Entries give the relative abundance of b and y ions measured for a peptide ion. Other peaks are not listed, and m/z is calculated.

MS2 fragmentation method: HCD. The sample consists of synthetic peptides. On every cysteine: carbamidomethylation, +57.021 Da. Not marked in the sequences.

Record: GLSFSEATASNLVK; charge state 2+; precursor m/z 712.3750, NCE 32
147.1128 100 y1
171.1128 79 b2
246.1812 26 y2
258.1448 80 b3
359.2653 12 y3
405.2133 3 b4
473.3082 21 y4
510.2720 3 y10++
560.3402 43 y5
583.8062 2 y11++
631.3774 49 y6
692.3250 4 b7
732.4250 75 y7
803.4622 91 y8
932.5048 52 y9
1019.5367 98 y10
1166.6052 22 y11
1253.6372 17 y12

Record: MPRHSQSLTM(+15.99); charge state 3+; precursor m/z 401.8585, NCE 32
166.0532 100 y1
261.6339 9 b4++
267.1009 15 y2
305.1499 10 b5++
369.1792 44 b6++
385.2016 20 b3
412.6952 84 b7++
469.2373 9 b8++
488.2375 2 y8++
522.2606 22 b4
609.2926 16 b5
737.3511 16 b6
824.3832 20 b7
937.4672 3 b8

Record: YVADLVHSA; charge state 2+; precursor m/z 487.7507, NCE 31
177.0870 3 y2
263.1390 36 b2
314.1459 100 y3
334.1761 3 b3
413.2143 13 y4
449.2031 2 b4
526.2984 12 y5
641.3253 17 y6
712.3624 85 y7
811.4308 12 y8

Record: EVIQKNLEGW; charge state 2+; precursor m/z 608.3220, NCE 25
205.0972 44 y1
229.1183 44 b2
262.1186 100 y2
342.2024 9 b3
391.1612 9 y3
437.7245 7 y7++
470.2609 6 b4
477.7664 2 b8++
494.2665 53 y8++
504.2453 4 y4
543.8007 2 y9++
618.2882 5 y5
712.3988 4 b6
746.3832 46 y6
825.4828 10 b7
874.4418 53 y7
954.5255 38 b8
987.5258 57 y8
1011.5469 17 b9

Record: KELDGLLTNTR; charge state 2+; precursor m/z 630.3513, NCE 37
175.1190 12 y1
258.1448 12 b2
276.1666 4 y2
371.2289 11 b3
390.2096 5 y3
486.2558 6 b4
491.2572 18 y4
543.2773 2 b5
604.3413 30 y5
656.3614 4 b6
717.4254 9 y6
769.4454 1 b7
774.4468 100 y7
870.4931 1 b8
889.4738 53 y8
1002.5579 70 y9
1131.6005 44 y10

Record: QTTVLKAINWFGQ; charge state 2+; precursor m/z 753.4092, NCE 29
147.0764 68 y1
204.0979 100 y2
230.1135 32 b2
331.1612 8 b3
351.1663 58 y3
430.2296 12 b4
537.2456 13 y4
543.3137 10 b5
578.3297 11 b10++
651.2885 13 y5
680.3746 5 b12++
742.4457 16 b7
764.3726 4 y6
835.4097 4 y7
855.5298 22 b8
963.5047 26 y8
969.5728 21 b9
1076.5887 29 y9
1155.6521 22 b10
1175.6571 12 y10
1276.7048 22 y11
1302.7205 9 b11
1359.7419 7 b12
1377.7526 3 y12

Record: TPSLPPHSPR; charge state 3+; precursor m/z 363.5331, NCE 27
175.1190 6 y1
199.1077 6 b2
248.6350 9 y4++
272.1717 7 y2
286.1397 1 b3
297.1613 14 y5++
345.6877 100 y6++
359.2037 18 y3
399.2238 2 b4
402.2298 6 y7++
445.7458 5 y8++
494.2722 4 y9++
496.2627 12 y4
593.3154 25 y5
690.3682 30 y6
803.4523 1 y7
890.4843 3 y8

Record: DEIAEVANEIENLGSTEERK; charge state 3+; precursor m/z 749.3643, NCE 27
147.1128 5 y1
245.0768 48 b2
358.1609 19 b3
429.1980 10 b4
558.2406 6 b5
561.2991 4 y4
638.3306 3 y11++
657.3090 4 b6
662.3468 4 y5
759.8734 11 y13++
795.3919 45 y14++
806.4003 7 y7
844.9261 34 y15++
909.4474 45 y16++
919.4843 4 y8
944.9660 100 y17++
1001.5080 31 y18++
1162.5698 3 y10
1275.6539 4 y11

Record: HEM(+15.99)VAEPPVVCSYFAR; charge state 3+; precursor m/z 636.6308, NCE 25
175.1190 2 y1
292.6285 3 b5++
357.1498 6 b6++
393.2245 3 y3
402.1789 10 y6++
405.6762 45 b7++
451.7131 12 y7++
454.2025 14 b8++
503.7368 7 b9++
513.2126 9 b4
549.7737 10 y9++
553.2710 7 b10++
556.2878 11 y4
584.2497 13 b5
598.3000 100 y10++
643.3198 30 y5
713.2923 98 b6
803.3505 56 y6
810.3451 11 b7
902.4189 54 y7
1001.4873 11 y8
1006.4662 27 b9
1098.5400 19 y9
1105.5347 8 b10
1195.5929 6 y10

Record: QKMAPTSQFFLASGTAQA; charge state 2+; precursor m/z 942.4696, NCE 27
218.1135 100 y2
289.1506 42 y3
388.2013 18 b3
390.1983 13 y4
447.2198 13 y5
459.2384 70 b4
534.2518 73 y6
605.2889 69 y7
640.3288 17 b11++
718.3730 36 y8
719.3634 12 b13++
798.3979 40 b15++
833.9165 37 b16++
865.4414 15 y9
897.9458 57 b17++
1019.4979 30 b9
1166.5663 42 b10
1279.6504 58 b11
1350.6875 56 b12
1425.7009 49 y14
1437.7195 16 b13
1595.7887 11 b15
1666.8258 16 b16

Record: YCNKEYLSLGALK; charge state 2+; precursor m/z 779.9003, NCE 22
147.1128 39 y1
260.1969 35 y2
324.1013 87 b2
388.2554 34 y4
438.1442 30 b3
501.3395 19 y5
566.2391 40 b4
588.3715 57 y6
614.7870 12 b10++
618.3533 69 y11++
650.3055 56 b11++
695.2817 47 b5
698.3687 57 y12++
701.4556 33 y7
706.8476 26 b12++
858.3451 27 b6
864.5189 69 y8
971.4291 45 b7
993.5615 100 y9
1058.4612 18 b8
1121.6565 27 y10
1235.6995 73 y11
1299.6038 37 b11
1412.6879 30 b12